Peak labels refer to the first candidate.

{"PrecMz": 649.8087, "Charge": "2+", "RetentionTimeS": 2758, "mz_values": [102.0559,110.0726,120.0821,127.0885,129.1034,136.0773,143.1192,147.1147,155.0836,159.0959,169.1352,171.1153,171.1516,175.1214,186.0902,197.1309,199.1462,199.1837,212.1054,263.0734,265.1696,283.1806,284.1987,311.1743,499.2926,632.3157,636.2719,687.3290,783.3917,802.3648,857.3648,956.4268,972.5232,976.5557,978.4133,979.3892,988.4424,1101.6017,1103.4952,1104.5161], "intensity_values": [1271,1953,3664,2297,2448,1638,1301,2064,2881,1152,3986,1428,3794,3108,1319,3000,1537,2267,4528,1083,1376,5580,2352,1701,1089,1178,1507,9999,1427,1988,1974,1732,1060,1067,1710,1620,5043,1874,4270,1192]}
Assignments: 175.1214 y1 +R, 687.3290 y5, 802.3648 y6 +D, 988.4424 y7 +W, 155.0836 b2 +GP, 212.1054 b3 +G, 311.1743 b4 +V, 127.0885 a2, 283.1806 a4, 159.0959 imm(W)
Candidate sequences:
#1 GPGVWDPNWDR (almost certain)
PTMs: none
Monoisotopic mass: 1297.5840 Da
Intensity explained: 40%
Observed mass: 1297.603 Da
Stretches of unproven order: G1-P2, P7-D10

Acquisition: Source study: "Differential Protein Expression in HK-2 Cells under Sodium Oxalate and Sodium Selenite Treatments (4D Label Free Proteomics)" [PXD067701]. Origin (species): Homo sapiens. Conditions of this sample: strain: HK-2; material: cells; treatment: sodium oxalate. Proteolysis: trypsin. Measured on Q Exactive (HCD).